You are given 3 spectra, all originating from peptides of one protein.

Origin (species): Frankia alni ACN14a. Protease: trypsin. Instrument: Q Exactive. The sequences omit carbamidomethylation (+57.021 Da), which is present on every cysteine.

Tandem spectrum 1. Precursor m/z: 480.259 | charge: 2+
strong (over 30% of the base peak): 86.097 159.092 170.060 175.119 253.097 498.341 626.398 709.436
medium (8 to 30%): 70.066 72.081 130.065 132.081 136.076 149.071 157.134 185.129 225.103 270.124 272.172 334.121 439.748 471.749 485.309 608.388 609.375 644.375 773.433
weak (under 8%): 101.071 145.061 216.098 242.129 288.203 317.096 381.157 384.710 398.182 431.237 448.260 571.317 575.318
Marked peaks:
imm P: 70.066
imm L/I: 86.097
imm Q: 101.071
imm W: 159.092
y1: 175.119
b2-CH4SO: 270.124
y2: 288.203
b2: 334.121
b3-CH4SO: 398.182
p-CH4SO^2: 448.260
p-NH3^2: 471.749
y4: 498.341
y5-NH3: 609.375
y5: 626.398
y6-CH4SO: 709.436
y6: 773.433
Top hit: WM[Oxidation]QPLLR
Confidence: high, 99%

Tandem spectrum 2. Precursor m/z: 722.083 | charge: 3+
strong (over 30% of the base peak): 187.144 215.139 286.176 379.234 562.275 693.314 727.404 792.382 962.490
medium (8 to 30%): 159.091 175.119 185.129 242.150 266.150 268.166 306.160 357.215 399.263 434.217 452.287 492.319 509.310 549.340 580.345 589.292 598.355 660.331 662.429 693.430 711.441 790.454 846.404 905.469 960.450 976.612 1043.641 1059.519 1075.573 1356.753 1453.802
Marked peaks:
y1: 175.119
internal-LA: 185.129
a2: 187.144
b2: 215.139
internal-LAG: 242.150
internal-PPA: 266.150
b3-H2O: 268.166
b3: 286.176
y2: 306.160
internal-ALPP: 379.234
b4: 399.263
y3: 434.217
b5-H2O: 452.287
internal-PPALL: 492.319
b6-H2O: 509.310
internal-PPALLG: 549.340
y4: 562.275
b7-H2O: 580.345
b7: 598.355
y5: 693.314
b8-H2O: 693.430
b8: 711.441
y13^2: 727.404
y6: 792.382
y7: 905.469
y8: 962.490
y9: 1075.573
y12: 1356.753
y13: 1453.802
Top hit: TLALAGALPPALLGLVMQQMR
Confidence: high, 99%

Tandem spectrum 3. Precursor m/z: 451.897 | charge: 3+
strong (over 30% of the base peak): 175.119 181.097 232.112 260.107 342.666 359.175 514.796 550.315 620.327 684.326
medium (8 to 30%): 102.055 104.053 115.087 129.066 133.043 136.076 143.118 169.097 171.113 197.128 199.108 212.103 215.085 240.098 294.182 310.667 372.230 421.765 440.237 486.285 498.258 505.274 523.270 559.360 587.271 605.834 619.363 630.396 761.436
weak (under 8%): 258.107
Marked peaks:
imm M: 104.053
internal-GA: 129.066
a1: 133.043
internal-PT-CO: 171.113
y1: 175.119
internal-PT-H2O: 181.097
internal-VP: 197.128
internal-PT: 199.108
a2: 232.112
b2: 260.107
y6-CH4SO^2: 310.667
y6^2: 342.666
b3: 359.175
y4: 440.237
y9^2: 498.258
y5-CH4SO: 523.270
y5: 587.271
y6-CH4SO: 620.327
y6: 684.326
Top hit: CVVPTLPM[Oxidation]GAHR
Confidence: high, 99%

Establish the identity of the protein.
Oxidoreductase (FRAAL2452, Q0RMZ5).

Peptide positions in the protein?
CVVPTLPMGAHR (88-99), TLALAGALPPALLGLVMQQMR (179-199), WMQPLLR (224-230).

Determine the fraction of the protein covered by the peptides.
11% of the protein: 40 of 350 residues.